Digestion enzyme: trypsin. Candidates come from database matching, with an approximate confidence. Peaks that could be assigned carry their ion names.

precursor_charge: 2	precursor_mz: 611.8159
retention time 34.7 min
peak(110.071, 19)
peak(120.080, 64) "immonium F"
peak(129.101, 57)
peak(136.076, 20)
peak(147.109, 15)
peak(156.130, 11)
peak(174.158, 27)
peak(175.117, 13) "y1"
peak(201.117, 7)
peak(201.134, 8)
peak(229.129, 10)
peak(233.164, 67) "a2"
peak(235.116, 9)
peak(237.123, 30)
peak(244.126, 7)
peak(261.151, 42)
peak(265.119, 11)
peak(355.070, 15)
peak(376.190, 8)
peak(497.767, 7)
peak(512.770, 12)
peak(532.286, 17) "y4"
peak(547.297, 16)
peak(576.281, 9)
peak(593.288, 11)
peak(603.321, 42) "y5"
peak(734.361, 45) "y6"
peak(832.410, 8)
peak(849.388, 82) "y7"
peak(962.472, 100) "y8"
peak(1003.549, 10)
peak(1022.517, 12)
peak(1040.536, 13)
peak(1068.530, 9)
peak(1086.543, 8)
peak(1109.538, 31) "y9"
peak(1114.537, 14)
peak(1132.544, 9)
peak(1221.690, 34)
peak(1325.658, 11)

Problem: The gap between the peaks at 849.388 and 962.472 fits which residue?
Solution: Gap 113.084: leucine or isoleucine (L/I), residue mass 113.084.

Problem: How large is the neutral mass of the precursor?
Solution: 1221.617 Da; that is (m/z − 1.00728) times 2.

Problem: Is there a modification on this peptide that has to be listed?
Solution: The answer is no.

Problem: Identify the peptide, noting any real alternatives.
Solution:
  IFLDMAQTQR - 99%

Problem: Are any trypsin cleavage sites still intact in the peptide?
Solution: Missed sites: 0.

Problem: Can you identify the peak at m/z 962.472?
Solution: At m/z 962.472 the ion is y8, which denotes the last 8 residues (LDMAQTQR), charge 1+.